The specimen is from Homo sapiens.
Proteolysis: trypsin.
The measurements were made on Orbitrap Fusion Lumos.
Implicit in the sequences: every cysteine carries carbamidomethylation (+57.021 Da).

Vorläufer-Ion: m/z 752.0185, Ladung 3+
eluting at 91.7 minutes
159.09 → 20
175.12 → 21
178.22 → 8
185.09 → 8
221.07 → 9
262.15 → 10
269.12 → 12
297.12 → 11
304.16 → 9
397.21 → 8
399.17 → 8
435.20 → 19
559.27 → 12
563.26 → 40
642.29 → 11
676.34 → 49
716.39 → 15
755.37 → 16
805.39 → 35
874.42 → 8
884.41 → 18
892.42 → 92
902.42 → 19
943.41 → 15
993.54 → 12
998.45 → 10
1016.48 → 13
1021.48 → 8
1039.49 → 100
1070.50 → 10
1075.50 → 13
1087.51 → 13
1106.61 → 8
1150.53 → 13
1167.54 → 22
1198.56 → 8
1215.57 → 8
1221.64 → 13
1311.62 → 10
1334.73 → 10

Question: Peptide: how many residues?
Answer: A total of 18 residues.

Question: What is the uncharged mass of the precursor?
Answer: Computed: 2253.034 Da. Method: (m/z − 1.00728) × 3.

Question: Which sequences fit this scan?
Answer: ETWKDLENAQFSEIQMER - 99%

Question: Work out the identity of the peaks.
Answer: 159.09 imm(W), 175.12 y(1), 304.16 y(2), 399.17 b(3)-H2O, 435.20 y(3), 563.26 y(4), 642.29 b(5)-H2O, 676.34 y(5), 755.37 b(6)-H2O, 805.39 y(6), 884.41 b(7)-H2O, 892.42 y(7), 902.42 b(7), 998.45 b(8)-H2O, 1016.48 b(8), 1021.48 y(8)-H2O, 1039.49 y(8), 1087.51 b(9), 1150.53 y(9)-NH3, 1167.54 y(9), 1215.57 b(10)